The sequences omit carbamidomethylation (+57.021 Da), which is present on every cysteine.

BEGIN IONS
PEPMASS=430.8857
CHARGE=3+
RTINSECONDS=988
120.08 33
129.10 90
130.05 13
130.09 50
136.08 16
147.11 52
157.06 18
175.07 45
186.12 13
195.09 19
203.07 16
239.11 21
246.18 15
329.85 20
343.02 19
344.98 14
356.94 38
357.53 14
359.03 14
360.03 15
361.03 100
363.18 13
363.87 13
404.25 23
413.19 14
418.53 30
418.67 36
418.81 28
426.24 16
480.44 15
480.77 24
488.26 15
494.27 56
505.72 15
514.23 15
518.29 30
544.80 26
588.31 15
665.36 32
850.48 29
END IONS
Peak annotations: 147.11 = y1 | 246.18 = y2 | 404.25 = y4 | 518.29 = y5 | 665.36 = y6 | 850.48 = y8 | 494.27 = y9(2+) | 329.85 = y9(3+) | 544.80 = y10(2+) | 588.31 = y11(2+) | 203.07 = b2 | 129.10 = y1-H2O | 130.09 = y1-NH3 | 514.23 = b10-H2O(2+) | 175.07 = a2 | 186.12 = int(GK) | 195.09 = int(HG) | 239.11 = int(TH) | 120.08 = immonium F
Ranked matches:
  DSTHGKFNGTVK (confident, 99%)
Modified residues: none
Precursor mass error: -0.9 ppm
Matched intensity: 56%
Bonds covered: 9 of 11
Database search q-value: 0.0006
Neutral mass: 1289.635 Da
Peptide ends: one end was not made by the enzyme

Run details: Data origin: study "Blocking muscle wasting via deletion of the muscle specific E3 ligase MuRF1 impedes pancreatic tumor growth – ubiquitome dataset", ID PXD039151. The sample material stems from Mus musculus. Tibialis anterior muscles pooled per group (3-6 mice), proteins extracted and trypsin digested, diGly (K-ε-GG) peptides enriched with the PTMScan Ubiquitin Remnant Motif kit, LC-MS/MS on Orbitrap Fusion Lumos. The sample: material: tibialis anterior muscle (pooled); extract: diGly (K-ε-GG) ubiquitin remnant peptide enrichment. Digested with trypsin. The measurements used Orbitrap Fusion Lumos as the mass spectrometer and HCD for fragmentation.